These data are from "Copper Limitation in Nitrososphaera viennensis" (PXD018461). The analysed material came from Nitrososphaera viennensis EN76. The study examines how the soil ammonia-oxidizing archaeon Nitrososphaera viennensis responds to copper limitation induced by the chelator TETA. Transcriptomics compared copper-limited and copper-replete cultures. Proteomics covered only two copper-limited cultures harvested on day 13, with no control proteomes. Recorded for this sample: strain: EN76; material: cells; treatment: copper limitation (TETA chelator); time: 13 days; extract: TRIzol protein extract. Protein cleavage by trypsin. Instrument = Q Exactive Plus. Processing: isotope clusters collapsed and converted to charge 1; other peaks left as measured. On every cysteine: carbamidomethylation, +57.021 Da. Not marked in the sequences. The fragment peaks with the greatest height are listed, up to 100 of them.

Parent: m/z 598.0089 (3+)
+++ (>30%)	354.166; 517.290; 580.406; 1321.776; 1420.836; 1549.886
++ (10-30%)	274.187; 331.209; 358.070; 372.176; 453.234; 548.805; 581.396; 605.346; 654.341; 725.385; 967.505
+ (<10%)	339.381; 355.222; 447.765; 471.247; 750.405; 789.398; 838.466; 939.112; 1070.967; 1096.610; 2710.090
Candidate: ELEVIIKELAHWVGR [99%]
Chemical formula: C83H134N22O22 | Calculated mass: 1791.0043 Da | Precursor error: +0.3 ppm | Cleavages seen: 9 of 14 | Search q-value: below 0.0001 | Protein: Putative transcriptional regulator, HxlR family (NVIE_022220, A0A060HTR3) | Location: 94-108 | Protein's organism: Nitrososphaera viennensis | Neutral mass: 1791.005 Da | Residues whose order the peaks leave open: E1-L2, I5-K7, V13-R15
Assignments: 331.209 [y3], 354.166 [b3-H2O], 372.176 [b3], 453.234 [b4-H2O], 471.247 [b4], 517.290 [y4], 654.341 [y5], 725.385 [y6], 838.466 [y7], 967.505 [y8], 1321.776 [y11], 1420.836 [y12], 1549.886 [y13]